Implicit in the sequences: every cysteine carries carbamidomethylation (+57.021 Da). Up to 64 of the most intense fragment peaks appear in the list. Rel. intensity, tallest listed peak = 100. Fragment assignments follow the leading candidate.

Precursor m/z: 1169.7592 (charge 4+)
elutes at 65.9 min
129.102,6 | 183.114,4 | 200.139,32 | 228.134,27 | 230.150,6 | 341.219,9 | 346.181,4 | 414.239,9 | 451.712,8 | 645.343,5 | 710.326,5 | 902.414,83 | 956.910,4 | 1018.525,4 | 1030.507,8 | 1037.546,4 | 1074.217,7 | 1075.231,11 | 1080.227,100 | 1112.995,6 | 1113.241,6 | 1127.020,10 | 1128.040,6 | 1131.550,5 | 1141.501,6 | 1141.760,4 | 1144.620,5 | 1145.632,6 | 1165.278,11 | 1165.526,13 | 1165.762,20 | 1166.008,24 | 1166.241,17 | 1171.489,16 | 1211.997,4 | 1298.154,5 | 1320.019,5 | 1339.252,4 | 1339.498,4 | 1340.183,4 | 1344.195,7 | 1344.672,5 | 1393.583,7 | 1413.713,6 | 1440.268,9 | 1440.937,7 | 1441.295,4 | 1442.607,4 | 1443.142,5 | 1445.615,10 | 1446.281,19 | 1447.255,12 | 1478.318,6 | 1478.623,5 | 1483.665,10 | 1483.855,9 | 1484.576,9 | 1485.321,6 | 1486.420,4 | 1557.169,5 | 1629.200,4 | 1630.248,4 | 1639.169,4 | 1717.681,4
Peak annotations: 346.18 -> y3 +NGR, 902.41 -> y8, 451.71 -> y8++, 1030.51 -> y9 +K, 1131.55 -> y10 +T, 710.33 -> y12++ +CQ, 1212.00 -> y21++, 1445.62 -> y37+++, 228.13 -> b2 +NL, 341.22 -> b3 +I, 1127.02 -> b19++, 1442.61 -> b25++, 200.14 -> a2, 1165.28 -> p-NH3++++, 1165.53 -> p-NH3++++ isotope
Call: NLIGTYMCICGPGYQRRPDGEGCIDENECQTKPGICENGR with an M+1 precursor (outside chance, 35%); else NLIGTYMCICGPGYQRRPDGEGCIDEN(deam)ECQTKPGICENGR (outside chance, 15%); else NLIGTYMCICGPGYQ(deam)RRPDGEGCIDENECQTKPGICENGR (outside chance, 5%)
The 1 Da shift has two readings: isotope or deamidation.

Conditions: Source organism: Mus musculus. Recorded for this sample: material: extracellular matrix deposited by neonatal dermal fibroblasts; genotype: Spag17 heterozygous; extract: decellularized matrix, urea solubilized, deglycosylated, Lys-C/trypsin digest. Enzymatic digestion was performed using trypsin. The peptides were measured on LTQ Orbitrap Velos.